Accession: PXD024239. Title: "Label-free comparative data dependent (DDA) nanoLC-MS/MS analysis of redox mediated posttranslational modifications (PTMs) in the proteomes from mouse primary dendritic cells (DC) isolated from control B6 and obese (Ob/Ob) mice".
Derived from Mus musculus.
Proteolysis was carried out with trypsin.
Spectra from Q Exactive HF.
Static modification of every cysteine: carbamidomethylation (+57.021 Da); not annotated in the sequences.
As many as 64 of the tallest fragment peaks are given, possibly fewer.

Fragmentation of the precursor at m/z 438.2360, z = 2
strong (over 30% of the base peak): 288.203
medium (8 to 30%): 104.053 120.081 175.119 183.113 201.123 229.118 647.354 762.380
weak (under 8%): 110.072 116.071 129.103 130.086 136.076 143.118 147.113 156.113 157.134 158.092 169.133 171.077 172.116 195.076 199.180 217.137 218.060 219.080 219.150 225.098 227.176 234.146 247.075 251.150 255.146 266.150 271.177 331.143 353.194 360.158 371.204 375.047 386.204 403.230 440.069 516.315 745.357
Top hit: LDMLDIR [99%]
Elemental formula: C37H66N10O12S
Monoisotopic mass: 874.4582 Da
Matched intensity: 71%
Precursor neutral mass: 874.457 Da
Stretches of unproven order: none
Identified fragments:
288.20 y2
647.35 y5
175.12 y1
762.38 y6
201.12 a2
229.12 b2
104.05 M immonium
271.18 y2-NH3
403.23 y3
158.09 y1-NH3
360.16 b3
516.32 y4
219.08 int. DM-CO
247.08 int. DM
386.20 y3-NH3
745.36 y6-NH3